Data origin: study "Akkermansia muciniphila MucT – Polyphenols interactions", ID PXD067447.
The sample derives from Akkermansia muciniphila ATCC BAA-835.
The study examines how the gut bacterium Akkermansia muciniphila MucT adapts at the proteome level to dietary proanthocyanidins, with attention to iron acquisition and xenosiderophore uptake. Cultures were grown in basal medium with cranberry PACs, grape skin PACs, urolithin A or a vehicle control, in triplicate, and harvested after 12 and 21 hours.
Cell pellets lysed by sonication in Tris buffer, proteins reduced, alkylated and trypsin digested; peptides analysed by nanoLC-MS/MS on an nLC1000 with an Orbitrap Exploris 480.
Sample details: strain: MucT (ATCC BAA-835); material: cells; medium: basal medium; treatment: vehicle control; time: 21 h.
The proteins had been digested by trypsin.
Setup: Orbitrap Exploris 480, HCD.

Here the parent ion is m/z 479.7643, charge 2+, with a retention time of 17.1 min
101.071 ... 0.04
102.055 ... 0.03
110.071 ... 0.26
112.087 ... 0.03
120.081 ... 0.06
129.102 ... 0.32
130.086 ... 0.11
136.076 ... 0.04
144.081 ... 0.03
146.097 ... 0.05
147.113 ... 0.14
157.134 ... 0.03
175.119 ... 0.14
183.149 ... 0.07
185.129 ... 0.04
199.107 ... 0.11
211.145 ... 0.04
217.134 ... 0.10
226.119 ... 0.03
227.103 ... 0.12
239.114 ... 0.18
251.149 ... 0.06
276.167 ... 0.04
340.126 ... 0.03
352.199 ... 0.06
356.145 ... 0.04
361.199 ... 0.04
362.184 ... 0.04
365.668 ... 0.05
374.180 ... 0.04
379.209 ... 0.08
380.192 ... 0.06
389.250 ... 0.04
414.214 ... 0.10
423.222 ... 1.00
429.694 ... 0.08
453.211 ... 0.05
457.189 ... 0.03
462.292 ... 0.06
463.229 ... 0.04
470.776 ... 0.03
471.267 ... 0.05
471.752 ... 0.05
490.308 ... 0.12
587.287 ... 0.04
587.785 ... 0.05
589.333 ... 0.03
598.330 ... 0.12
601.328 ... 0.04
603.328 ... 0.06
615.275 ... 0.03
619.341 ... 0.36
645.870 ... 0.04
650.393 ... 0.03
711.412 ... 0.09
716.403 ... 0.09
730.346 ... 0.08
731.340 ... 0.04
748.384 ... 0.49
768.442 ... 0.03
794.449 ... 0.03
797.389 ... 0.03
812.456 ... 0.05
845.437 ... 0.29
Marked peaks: 175.12 = y(1)+, 276.17 = y(2)+, 389.25 = y(3)+, 619.34 = y(5)+, 748.38 = y(6)+, 845.44 = y(7)+, 423.22 = y(7)++, 211.15 = b(2)+, 601.33 = y(5)-H2O+, 414.21 = y(7)-H2O++, 183.15 = a(2)+, 199.11 = internal PE-CO, 227.10 = internal PE, 356.15 = internal PEE, 102.06 = immonium E, 112.09 = immonium R-NH3
Candidate sequences: {"LPEETLTR": "99%"}
Formula: C41H71N11O15
Calculated monoisotopic mass: 957.5131 Da
Mass error: +1.0 ppm
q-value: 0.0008
Protein's organism: Akkermansia muciniphila
Neutral mass: 957.514 Da
Residues the ladder does not order: E4-T5